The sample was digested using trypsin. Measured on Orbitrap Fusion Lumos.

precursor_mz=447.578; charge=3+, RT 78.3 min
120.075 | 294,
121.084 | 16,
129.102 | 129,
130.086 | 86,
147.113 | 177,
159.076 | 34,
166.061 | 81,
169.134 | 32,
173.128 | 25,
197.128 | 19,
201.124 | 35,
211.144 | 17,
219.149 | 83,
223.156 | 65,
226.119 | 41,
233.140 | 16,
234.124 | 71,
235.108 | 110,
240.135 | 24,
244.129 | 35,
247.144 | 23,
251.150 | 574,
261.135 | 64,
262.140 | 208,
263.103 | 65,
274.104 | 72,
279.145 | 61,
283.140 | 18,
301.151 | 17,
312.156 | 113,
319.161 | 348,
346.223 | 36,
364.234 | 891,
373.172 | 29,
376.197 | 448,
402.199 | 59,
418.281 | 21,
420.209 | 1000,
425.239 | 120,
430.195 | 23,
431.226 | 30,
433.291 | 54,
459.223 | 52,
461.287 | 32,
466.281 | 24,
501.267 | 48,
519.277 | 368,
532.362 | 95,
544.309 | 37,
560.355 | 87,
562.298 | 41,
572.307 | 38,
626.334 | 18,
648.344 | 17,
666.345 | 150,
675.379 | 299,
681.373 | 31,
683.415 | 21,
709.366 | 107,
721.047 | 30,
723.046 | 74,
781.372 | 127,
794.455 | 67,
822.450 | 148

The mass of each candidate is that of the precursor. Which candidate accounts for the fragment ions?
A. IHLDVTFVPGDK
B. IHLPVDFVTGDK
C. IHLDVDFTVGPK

The peptide is IHLPVDFVTGDK (B). Per candidate, the matched b and y ions number 6 for A, 13 for B and 4 for C.

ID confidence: near certain
Marked peaks: 147.113 (y1); 262.140 (y2); 319.161 (y3); 420.209 (y4); 519.277 (y5); 666.345 (y6); 781.372 (y7); 251.150 (b2); 364.234 (b3); 461.287 (b4); 560.355 (b5); 675.379 (b6); 822.450 (b7); 129.102 (y1-H2O); 130.086 (y1-NH3); 244.129 (y2-H2O); 301.151 (y3-H2O); 402.199 (y4-H2O); 501.267 (y5-H2O); 233.140 (b2-H2O); 346.223 (b3-H2O); 223.156 (a2); 433.291 (a4); 532.362 (a5); 794.455 (a7); 159.076 (internal-TG); 169.134 (internal-PV-CO); 173.128 (internal-VT-CO); 197.128 (internal-PV); 201.124 (internal-VT); 211.144 (internal-LP); 219.149 (internal-FV-CO); 235.108 (internal-DF-CO); 247.144 (internal-FV); 263.103 (internal-DF); 274.104 (internal-TGD); 312.156 (internal-PVD); 373.172 (internal-VTGD); 425.239 (internal-LPVD); 459.223 (internal-PVDF)